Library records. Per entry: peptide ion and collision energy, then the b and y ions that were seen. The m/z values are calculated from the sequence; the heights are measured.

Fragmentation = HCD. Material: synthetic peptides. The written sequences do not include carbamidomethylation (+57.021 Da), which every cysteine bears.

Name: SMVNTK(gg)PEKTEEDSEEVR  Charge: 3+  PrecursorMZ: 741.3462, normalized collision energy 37
175.119,210(y1) 219.080,759(b2)
274.187,410(y2) 318.148,80(b3)
403.230,130(y3) 532.273,80(y4)
611.283,170(y10++) 619.305,609(y5)
724.331,490(y12++) 734.332,310(y6)
845.400,180(y13++) 863.374,390(y7)
895.924,70(y14++) 952.945,120(y15++)
992.417,300(y8) 1002.479,70(y16++)
1093.464,749(y9) 1221.559,230(y10)
1350.602,110(y11) 1447.655,999(y12)

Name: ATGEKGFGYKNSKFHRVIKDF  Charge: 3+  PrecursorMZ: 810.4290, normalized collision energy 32
166.086,158(y1) 173.092,315(b2)
281.113,158(y2) 359.156,184(b4)
409.208,421(y3) 577.285,131(b11++)
684.849,158(b13++) 695.883,131(y11++)
869.973,158(y14++) 914.521,500(y7)
943.507,368(y15++) 954.497,184(b17++)
972.018,999(y16++) 1011.039,237(b18++)
1036.065,447(y17++) 1061.589,500(y8)
1100.587,131(y18++) 1129.097,263(y19++)
1390.759,131(y11)

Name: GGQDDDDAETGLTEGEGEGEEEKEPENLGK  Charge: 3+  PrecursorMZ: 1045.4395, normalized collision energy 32
115.050,180(b2) 147.113,70(y1)
204.134,320(y2) 243.109,240(b3)
317.218,180(y3) 358.136,180(b4)
431.261,210(y4) 457.751,10(y8++)
473.163,100(b5) 560.304,50(y5)
586.793,20(y10++) 588.190,90(b6)
651.315,20(y11++) 657.357,999(y6)
679.825,130(y12++) 703.217,60(b7)
744.347,30(y13++) 772.857,190(y14++)
774.254,60(b8) 786.399,210(y7)
837.379,70(y15++) 865.889,340(y16++)
903.296,40(b9) 914.494,160(y8)
930.411,130(y17++) 980.935,390(y18++)
1004.344,30(b10) 1037.477,90(y19++)
1043.537,120(y9) 1065.987,360(y20++)
1116.511,390(y21++) 1174.449,20(b12)
1181.032,160(y22++) 1216.551,130(y23++)
1274.064,90(y24++) 1331.578,80(y25++)
1358.643,170(y12) 1389.091,60(y26++)
1446.605,70(y27++) 1487.686,40(y13)
1544.708,130(y14) 1673.750,20(y15)
1730.771,90(y16) 1776.668,10(b18)
1859.814,30(y17) 1960.862,30(y18)

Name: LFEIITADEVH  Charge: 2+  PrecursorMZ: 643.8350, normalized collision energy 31
156.077,999(y1) 255.145,110(y2)
261.160,380(b2) 384.188,50(y3)
390.202,480(b3) 499.215,80(y4)
503.286,130(b4) 570.252,110(y5)
671.299,330(y6) 717.418,40(b6)
784.384,300(y7) 897.468,160(y8)
1026.510,140(y9)

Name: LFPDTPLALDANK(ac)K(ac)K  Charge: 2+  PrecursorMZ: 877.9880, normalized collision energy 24
261.160,40(b2) 317.218,10(y2)
574.287,40(b5) 591.348,50(y10++)
601.367,10(y4) 641.872,40(y11++)
672.404,30(y5) 747.912,999(y13++)
787.431,60(y6) 821.446,60(y14++)
855.461,10(b8) 900.515,60(y7)
971.552,50(y8) 1084.636,10(y9)
1181.689,180(y10) 1282.737,20(y11)
1397.763,10(y12) 1494.816,60(y13)

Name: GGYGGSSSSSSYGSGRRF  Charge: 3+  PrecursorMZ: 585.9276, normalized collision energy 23
278.114,90(b3) 335.135,70(b4)
392.156,20(b5) 479.188,20(b6)
552.265,50(y10++) 595.781,100(y11++)
639.297,180(y12++) 682.813,160(y13++)
711.324,420(y14++) 739.835,999(y15++)
821.366,50(y16++)

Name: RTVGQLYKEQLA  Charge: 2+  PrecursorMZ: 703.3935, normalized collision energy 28
538.298,375(b9++) 542.305,250(b5)
588.335,250(y5) 602.328,999(b10++)
655.389,500(b6) 658.870,999(b11++)
818.452,874(b7) 946.547,375(b8)
1075.589,250(b9)

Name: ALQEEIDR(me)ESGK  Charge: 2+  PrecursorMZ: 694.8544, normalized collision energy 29
147.113,140(y1) 185.128,310(b2)
204.134,110(y2) 291.166,340(y3)
313.187,410(b3) 538.765,80(y9++)
590.326,370(y5) 602.794,999(y10++)
659.336,579(y11++) 705.353,310(y6)
799.383,90(b7) 818.437,380(y7)
947.479,579(y8) 1076.522,959(y9)
1098.543,250(b9) 1185.575,90(b10)
1204.580,320(y10) 1242.596,140(b11)

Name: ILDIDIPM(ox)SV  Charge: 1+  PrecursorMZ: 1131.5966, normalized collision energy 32
205.118,20(y2) 227.175,100(b2)
342.202,300(b3) 352.154,110(y3)
449.206,999(y4) 455.286,60(b4)
562.291,30(y5) 570.313,220(b5)
683.397,10(b6)

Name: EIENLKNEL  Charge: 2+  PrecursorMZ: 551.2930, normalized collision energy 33
132.102,589(y1) 243.134,829(b2)
375.187,170(y3) 485.746,60(b8++)
486.219,130(b4) 503.282,999(y4)
616.366,859(y5) 727.398,879(b6)
841.441,410(b7) 970.484,170(b8)

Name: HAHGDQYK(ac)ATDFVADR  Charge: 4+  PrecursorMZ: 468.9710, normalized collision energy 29
175.119,310(y1) 181.095,30(y3++)
209.103,40(b2) 230.629,50(y4++)
259.609,50(b5++) 290.146,80(y2)
323.638,100(b6++) 327.151,70(b8+++)
346.162,30(b3) 361.183,999(y3)
384.512,70(b10+++) 403.184,10(b4)
405.170,110(b7++) 422.855,20(b11+++)
460.251,549(y4) 490.223,569(b8++)
518.211,50(b5) 525.741,270(b9++)
576.265,40(b10++) 607.320,310(y5)
633.779,210(b11++) 646.269,120(b6)
707.313,10(b12++) 722.347,180(y6)
809.333,150(b7) 823.394,50(y7)
894.432,20(y8) 979.438,60(b8)
1050.475,20(b9) 1266.550,20(b11)

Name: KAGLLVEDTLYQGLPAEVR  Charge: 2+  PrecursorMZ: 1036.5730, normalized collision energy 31
175.119,290(y1) 200.139,50(b2)
257.161,110(b3) 274.187,450(y2)
370.245,280(b4) 403.230,60(y3)
474.267,50(y4) 483.329,410(b5)
571.320,999(y5) 582.397,390(b6)
684.404,110(y6) 711.440,140(b7)
741.425,470(y7) 826.467,210(b8)
869.484,330(y8) 927.515,80(b9)
972.525,10(y18++) 1032.547,509(y9)
1040.599,130(b10) 1145.631,230(y10)
1203.662,100(b11) 1246.679,430(y11)
1331.721,60(b12) 1361.706,350(y12)
1388.742,40(b13) 1490.749,719(y13)
1501.826,130(b14) 1589.817,509(y14)
1702.901,270(y15) 1798.958,30(b17)
1815.985,30(y16) 1873.007,60(y17)
1944.044,60(y18)